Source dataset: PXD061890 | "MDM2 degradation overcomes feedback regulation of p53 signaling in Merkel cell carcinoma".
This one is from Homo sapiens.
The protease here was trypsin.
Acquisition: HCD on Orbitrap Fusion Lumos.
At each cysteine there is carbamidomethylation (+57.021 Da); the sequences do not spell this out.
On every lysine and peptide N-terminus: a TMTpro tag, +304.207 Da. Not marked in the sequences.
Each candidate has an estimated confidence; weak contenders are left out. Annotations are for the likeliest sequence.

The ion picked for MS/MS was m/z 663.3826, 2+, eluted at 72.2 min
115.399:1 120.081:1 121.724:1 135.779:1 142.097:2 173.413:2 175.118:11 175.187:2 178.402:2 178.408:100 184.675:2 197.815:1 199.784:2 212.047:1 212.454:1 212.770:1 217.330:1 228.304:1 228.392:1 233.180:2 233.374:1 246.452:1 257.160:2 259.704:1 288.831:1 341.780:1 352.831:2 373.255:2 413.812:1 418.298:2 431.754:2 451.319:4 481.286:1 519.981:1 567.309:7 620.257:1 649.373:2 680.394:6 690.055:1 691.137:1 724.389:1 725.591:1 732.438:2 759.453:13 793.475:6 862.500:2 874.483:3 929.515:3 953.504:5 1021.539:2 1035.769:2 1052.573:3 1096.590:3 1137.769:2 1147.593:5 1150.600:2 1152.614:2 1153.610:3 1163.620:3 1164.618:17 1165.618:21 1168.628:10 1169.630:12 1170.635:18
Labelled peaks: 175.118 -> y1; 373.255 -> y3; 759.453 -> y6; 874.483 -> y7; 567.309 -> b2; 680.394 -> b3; 793.475 -> b4; 953.504 -> b5; 1052.573 -> b6; 257.160 -> y2-NH3; 120.081 -> imm F
Assignment: FDILCVVR
Estimated confidence: 99%
PTMs: only the fixed ones | Molecular formula: C54[13C]7H101N13[15N]2O15S | Monoisotopic mass: 1324.7498 Da | Mass error: +0.7 ppm | Bond coverage: 7 of 7 | Protein match: DNA replication licensing factor MCM2 (MCM2, P49736) | Stretches of unproven order: none